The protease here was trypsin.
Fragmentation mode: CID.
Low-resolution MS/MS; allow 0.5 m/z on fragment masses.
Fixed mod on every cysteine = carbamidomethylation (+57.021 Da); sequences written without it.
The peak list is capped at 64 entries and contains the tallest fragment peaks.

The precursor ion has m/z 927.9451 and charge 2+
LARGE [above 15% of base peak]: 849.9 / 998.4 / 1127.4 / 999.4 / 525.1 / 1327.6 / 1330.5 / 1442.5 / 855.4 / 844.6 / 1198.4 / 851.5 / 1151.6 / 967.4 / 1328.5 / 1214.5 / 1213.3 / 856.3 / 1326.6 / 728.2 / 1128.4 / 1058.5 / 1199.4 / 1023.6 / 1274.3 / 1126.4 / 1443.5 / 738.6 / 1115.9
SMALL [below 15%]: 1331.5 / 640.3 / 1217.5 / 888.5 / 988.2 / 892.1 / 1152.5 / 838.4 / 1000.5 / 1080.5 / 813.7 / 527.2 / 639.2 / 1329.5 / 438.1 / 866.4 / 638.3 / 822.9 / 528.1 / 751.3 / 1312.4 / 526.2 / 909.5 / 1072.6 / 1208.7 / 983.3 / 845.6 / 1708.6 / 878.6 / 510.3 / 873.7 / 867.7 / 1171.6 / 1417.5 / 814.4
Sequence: VEALDEACTDLLSYQK (prob. 99%)
Modifications: only the fixed ones
Elemental formula: C79H127N19O30S
Share of listed intensity explained: 41%
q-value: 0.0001
Labelled peaks: 438.1 is y3, 525.1 is y4, 526.2 is y4 isotope, 528.1 is b5, 638.3 is y5, 639.2 is b6-H2O, 728.2 is b7, 751.3 is y6, 813.7 is y14++, 866.4 is y7, 967.4 is y8, 1127.4 is y9, 1128.4 is y9 isotope, 1198.4 is y10, 1199.4 is y10 isotope, 1217.5 is b11, 1312.4 is b12-H2O, 1327.6 is y11, 1328.5 is y11 isotope, 1330.5 is b12, 1331.5 is b12 isotope, 1417.5 is b13, 1442.5 is y12, 1443.5 is y12 isotope, 1708.6 is b15